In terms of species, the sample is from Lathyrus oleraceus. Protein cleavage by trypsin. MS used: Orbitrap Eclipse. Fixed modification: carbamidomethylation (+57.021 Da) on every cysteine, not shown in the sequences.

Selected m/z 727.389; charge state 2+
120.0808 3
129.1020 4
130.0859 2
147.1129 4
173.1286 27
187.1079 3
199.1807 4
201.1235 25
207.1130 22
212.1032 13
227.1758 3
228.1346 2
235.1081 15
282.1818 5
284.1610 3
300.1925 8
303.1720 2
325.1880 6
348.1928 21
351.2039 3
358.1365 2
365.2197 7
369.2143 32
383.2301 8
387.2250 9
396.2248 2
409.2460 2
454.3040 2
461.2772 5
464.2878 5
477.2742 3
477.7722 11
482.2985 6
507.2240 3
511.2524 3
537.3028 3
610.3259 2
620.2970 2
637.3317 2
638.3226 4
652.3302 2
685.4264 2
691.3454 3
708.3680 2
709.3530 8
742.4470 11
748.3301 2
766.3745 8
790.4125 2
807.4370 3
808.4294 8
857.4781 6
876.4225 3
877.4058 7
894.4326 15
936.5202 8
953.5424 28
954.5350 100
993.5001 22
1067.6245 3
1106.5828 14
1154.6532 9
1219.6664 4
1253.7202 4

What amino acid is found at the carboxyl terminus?
K, that is, lysine.

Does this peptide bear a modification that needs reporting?
No, there is none to report.

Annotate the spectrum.
147.11 -> y1 +K, 409.25 -> y3 +YV, 537.30 -> y4 +Q, 652.33 -> y5 +D, 766.37 -> y6 +N, 894.43 -> y7 +Q, 993.50 -> y8 +V, 1106.58 -> y9 +L, 1219.67 -> y10 +L, 235.11 -> b2 +SF, 348.19 -> b3 +L, 461.28 -> b4 +L, 129.10 -> y1-H2O, 130.09 -> y1-NH3, 876.42 -> y7-H2O, 877.41 -> y7-NH3, 207.11 -> a2, 358.14 -> QND internal, 454.30 -> LLVQ internal, 120.08 -> Imm-F

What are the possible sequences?
SFLLVQNDQYVK
Probability correct: 99%
Probable second peptide in the scan: TVVSIPNGPSALAVK [z=2] - 201.12 -> b2, 300.19 -> b3, 387.23 -> b4, 685.43 -> y7, 742.45 -> y8, 953.54 -> y10